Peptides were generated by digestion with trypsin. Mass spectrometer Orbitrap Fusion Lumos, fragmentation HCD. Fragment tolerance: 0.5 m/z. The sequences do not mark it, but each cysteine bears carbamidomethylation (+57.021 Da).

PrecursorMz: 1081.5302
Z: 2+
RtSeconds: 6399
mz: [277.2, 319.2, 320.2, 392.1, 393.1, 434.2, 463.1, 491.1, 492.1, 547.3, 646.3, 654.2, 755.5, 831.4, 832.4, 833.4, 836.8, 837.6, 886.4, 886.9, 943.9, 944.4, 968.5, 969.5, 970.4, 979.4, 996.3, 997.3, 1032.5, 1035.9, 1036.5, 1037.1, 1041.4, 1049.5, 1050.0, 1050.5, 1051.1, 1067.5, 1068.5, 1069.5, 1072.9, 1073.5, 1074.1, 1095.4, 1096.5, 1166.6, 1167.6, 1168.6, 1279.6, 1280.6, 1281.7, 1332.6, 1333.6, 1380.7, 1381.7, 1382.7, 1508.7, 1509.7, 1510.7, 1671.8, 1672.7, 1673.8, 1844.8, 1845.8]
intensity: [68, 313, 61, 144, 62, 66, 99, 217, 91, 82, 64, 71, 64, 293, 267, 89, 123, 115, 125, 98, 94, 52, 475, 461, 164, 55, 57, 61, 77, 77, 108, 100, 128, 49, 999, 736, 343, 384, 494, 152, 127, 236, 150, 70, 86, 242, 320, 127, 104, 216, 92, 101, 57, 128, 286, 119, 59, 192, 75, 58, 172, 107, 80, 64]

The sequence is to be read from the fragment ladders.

The precursor, m/z 1081.5302 with charge state 2+, has neutral mass 2161.046 Da.

Series: y; read from: C-terminus; start: water plus a proton (19.018):
y 319.2: +300.2 = a gap (could be H + Y, or N + W, in either order)
y 434.2: +115.0 = D
y 547.3: +113.1 = L/I
y 646.3: +99.0 = V
y 831.4: +185.1 = a gap (could be A + N, or G + K/Q, in either order)
y 968.5: +137.1 = H
y 1067.5: +99.0 = V
y 1166.6: +99.1 = V
y 1279.6: +113.0 = L/I
y 1380.7: +101.1 = T
y 1508.7: +128.0 = K/Q
y 1671.8: +163.1 = Y
Difference between MH+ and the last y ion: 490.3 = a stretch of undetermined residues

b series read N-terminus first; origin at a proton (1.007):
b2 277.2: +276.2 = a gap (could be E + F, or E + M(+15.99), or L/I + Y, in either order)
b3 392.1: +114.9 = D
b4 491.1: +99.0 = V
b5 654.2: +163.1 = Y
b 996.3: +342.1 = a gap (could be R + W, in either order)
b 1095.4: +99.1 = V

So far the sequence reads [gap 276.2]DVY(K/Q)TLVVH[gap 185.1]VLD[gap 300.2], with masses in place of the unread parts. L stands for leucine or isoleucine, which have the same mass.

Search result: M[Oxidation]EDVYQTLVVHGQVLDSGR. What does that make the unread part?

M[Oxidation]E accounts for the 276.2 gap (calc. 276.078).
GQ accounts for the 185.1 gap (calc. 185.080).
SGR accounts for the 300.2 gap (calc. 300.155).
The whole peptide comes to 2161.047 Da, against 2161.046 measured.

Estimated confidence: 99%
Assigned peaks: 319.2 y3 +SGR | 434.2 y4 +D | 547.3 y5 +L | 646.3 y6 +V | 831.4 y8 +GQ | 968.5 y9 +H | 1067.5 y10 +V | 1166.6 y11 +V | 1279.6 y12 +L | 1380.7 y13 +T | 1508.7 y14 +Q | 1671.8 y15 +Y | 277.2 b2 +M[Oxidation]E | 392.1 b3 +D | 491.1 b4 +V | 654.2 b5 +Y | 996.3 b8 +QTL | 1095.4 b9 +V | 1049.5 y10-H2O | 1050.5 y10-NH3 | 979.4 b8-NH3 | 463.1 a4 | 1073.5 precursor-NH3++ | 492.1 b4 isotope